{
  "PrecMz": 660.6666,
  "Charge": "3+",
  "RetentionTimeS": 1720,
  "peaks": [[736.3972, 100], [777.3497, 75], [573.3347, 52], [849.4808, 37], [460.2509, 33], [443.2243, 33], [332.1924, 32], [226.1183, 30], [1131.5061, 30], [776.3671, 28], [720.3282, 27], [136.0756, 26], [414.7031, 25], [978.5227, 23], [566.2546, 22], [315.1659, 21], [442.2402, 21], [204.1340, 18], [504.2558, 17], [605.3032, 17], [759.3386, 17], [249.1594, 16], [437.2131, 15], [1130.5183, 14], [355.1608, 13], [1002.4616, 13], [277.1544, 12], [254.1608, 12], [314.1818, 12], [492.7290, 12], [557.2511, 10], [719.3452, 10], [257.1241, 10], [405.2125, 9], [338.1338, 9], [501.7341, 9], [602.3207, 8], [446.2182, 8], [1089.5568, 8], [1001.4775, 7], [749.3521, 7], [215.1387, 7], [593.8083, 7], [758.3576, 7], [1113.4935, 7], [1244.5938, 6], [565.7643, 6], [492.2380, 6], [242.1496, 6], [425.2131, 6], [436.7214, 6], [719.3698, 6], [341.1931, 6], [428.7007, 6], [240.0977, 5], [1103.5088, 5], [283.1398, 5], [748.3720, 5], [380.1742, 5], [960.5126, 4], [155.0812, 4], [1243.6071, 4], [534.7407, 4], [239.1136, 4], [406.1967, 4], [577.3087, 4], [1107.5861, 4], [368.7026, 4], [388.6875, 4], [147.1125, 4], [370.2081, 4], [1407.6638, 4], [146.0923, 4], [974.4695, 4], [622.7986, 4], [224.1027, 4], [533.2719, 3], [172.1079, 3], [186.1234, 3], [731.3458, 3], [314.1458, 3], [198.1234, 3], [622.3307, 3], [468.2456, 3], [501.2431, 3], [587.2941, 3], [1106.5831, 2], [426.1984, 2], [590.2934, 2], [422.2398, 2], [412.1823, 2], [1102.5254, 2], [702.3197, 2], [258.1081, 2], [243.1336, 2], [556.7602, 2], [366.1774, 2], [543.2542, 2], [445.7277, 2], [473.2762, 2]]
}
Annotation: 147.1125 y1; 204.1340 y2; 332.1924 y3; 460.2509 y4; 573.3347 y5; 736.3972 y6; 368.7026 y6(2+); 849.4808 y7; 978.5227 y8; 1106.5831 y9; 602.3207 y10(2+); 254.1608 b2; 341.1931 b3; 504.2558 b4; 605.3032 b5; 719.3452 b6; 776.3671 b7; 388.6875 b7(2+); 437.2131 b8(2+); 1001.4775 b9; 501.2431 b9(2+); 1130.5183 b10; 565.7643 b10(2+); 1243.6071 b11; 186.1234 y2-H2O; 314.1818 y3-H2O; 315.1659 y3-NH3; 442.2402 y4-H2O; 443.2243 y4-NH3; 719.3698 y6-NH3; 960.5126 y8-H2O; 1089.5568 y9-NH3; 593.8083 y10-NH3(2+); 587.2941 b5-H2O; 702.3197 b6-NH3; 758.3576 b7-H2O; 759.3386 b7-NH3; 380.1742 b7-NH3(2+); 428.7007 b8-NH3(2+); 492.2380 b9-H2O(2+); 492.7290 b9-NH3(2+); 1113.4935 b10-NH3; 556.7602 b10-H2O(2+); 557.2511 b10-NH3(2+); 577.3087 a5; 748.3720 a7; 1102.5254 a10; 155.0812 int. GP; 198.1234 int. PQ-CO; 215.1387 int. EI-CO; 226.1183 int. PQ; 240.0977 int. QE-H2O; 242.1496 int. IQ; 243.1336 int. EI; 249.1594 int. IY-CO; 257.1241 int. QQ; 258.1081 int. QE; 277.1544 int. IY; 283.1398 int. GPQ; 314.1458 int. QQG; 355.1608 int. PQE; 370.2081 int. IQQ; 405.2125 int. YIQ; 406.1967 int. EIY; 412.1823 int. GPQE; 468.2456 int. PQEI; 533.2719 int. YIQQ; 136.0756 Imm-Y; 1107.5861 y9 M+1
Peptide: RPSYTNGPQEIYIQQGK isolated at M+1 [55%]; or RPSYTN(deam)GPQEIYIQQGK [30%]
From protein: Glycinin G1 (GY1, P04776); Position in protein: 81-97; Taxon: Glycine max

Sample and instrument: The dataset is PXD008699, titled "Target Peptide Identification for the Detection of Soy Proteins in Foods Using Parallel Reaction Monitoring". Material from Glycine max was analysed. The study sought target peptides for detecting soy protein in foods such as a cookie matrix using parallel reaction monitoring. Soy ingredients were extracted and digested and analysed by data-dependent discovery LC-MS/MS to find candidate peptides. Sample conditions: material: seed (soy ingredient); extract: Tris-HCl urea DTT PVPP buffer, tryptic digest. The digestion used trypsin. Mass spectrometer: Q Exactive. Fragmentation method: HCD.